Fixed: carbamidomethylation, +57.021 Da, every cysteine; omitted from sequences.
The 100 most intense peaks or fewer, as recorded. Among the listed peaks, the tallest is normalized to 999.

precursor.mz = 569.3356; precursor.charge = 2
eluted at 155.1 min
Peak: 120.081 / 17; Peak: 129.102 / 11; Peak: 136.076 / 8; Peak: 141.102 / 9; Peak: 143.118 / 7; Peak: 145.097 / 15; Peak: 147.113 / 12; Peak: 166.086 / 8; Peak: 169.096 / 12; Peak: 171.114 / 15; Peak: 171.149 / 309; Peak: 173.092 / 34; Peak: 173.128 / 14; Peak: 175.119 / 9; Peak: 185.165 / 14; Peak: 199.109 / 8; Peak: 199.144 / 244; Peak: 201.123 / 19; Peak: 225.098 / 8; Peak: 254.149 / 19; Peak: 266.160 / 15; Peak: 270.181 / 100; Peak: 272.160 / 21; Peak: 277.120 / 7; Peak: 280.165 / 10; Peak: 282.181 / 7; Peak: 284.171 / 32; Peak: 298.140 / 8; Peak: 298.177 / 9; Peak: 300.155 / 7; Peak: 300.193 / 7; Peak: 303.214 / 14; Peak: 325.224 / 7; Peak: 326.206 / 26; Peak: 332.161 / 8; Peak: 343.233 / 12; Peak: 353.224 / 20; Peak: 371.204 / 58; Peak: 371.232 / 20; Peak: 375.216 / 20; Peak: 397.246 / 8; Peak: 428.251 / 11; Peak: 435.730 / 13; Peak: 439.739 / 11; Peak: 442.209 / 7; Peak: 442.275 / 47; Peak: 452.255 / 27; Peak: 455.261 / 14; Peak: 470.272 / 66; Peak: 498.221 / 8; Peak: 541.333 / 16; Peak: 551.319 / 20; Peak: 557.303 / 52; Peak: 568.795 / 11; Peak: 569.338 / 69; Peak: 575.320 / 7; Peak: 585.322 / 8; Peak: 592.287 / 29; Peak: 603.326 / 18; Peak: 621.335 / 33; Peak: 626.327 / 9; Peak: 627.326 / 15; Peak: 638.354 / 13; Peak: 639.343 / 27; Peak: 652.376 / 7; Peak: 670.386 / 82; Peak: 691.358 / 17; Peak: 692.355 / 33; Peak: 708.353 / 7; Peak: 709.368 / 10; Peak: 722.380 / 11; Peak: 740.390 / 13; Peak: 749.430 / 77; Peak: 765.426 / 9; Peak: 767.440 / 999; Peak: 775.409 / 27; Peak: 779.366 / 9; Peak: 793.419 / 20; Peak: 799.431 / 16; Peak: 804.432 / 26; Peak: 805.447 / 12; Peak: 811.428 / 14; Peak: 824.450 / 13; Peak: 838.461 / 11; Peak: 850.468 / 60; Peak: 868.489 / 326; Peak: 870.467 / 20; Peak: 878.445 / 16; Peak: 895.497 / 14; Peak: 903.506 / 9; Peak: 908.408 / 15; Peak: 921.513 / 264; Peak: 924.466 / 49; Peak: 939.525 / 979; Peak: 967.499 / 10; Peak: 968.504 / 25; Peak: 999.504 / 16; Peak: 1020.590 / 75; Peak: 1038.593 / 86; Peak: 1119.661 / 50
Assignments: y1-H2O+ = 129.102 | internal-VA-CO = 143.118 | internal-AT-CO = 145.097 | y1+ = 147.113 | internal-VA = 171.114 | a2+ = 171.149 | internal-AT = 173.092 | internal-TV-CO = 173.128 | internal-TP = 199.109 | b2+ = 199.144 | internal-TV = 201.123 | internal-SH = 225.098 | internal-VAT-H2O = 254.149 | y2-H2O+ = 266.160 | b3+ = 270.181 | internal-VAT = 272.160 | internal-PTV-H2O = 280.165 | internal-TVV-H2O = 282.181 | y2+ = 284.171 | internal-PTV = 298.177 | internal-TPT = 300.155 | internal-TVV = 300.193 | a4+ = 343.233 | y3+ = 371.204 | b4+ = 371.232 | y7-H2O++ = 375.216 | internal-PTVV = 397.246 | y4+ = 470.272 | b6-H2O+ = 551.319 | parent++ = 569.338 | internal-PTVVSH = 621.335 | y6-H2O+ = 652.376 | y6+ = 670.386 | y7-H2O+ = 749.430 | y7+ = 767.440 | y8+ = 868.489 | y9-H2O+ = 921.513 | y9+ = 939.525 | y10-H2O+ = 1020.590 | y10+ = 1038.593
Interpretation: VVATPTVVSHK (99%)
Modifications: none; Elemental formula: C51H88N14O15; Theoretical neutral mass: 1136.6554 Da; Precursor error: +1.1 ppm; Bond coverage: 9 of 10; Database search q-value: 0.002; Residues whose order the peaks leave open: T6-V7

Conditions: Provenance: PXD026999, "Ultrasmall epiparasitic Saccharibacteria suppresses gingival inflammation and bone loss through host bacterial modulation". Origin (species): Schaalia odontolytica. The study asks how association with the ultrasmall epibiont Saccharibacteria (TM7) changes its host bacterium Schaalia odontolytica XH001 and its ability to induce periodontal inflammation. Cell wall proteomes of XH001 cultures with and without the TM7 epibiont (5 biological replicates each) were compared by nanoLC-MS/MS. Sample details: material: cell wall; medium: brain heart infusion (BHI) broth; time: 24 h growth; extract: mutanolysin-released cell wall proteins. The proteins had been digested by trypsin. MS used: Orbitrap Fusion.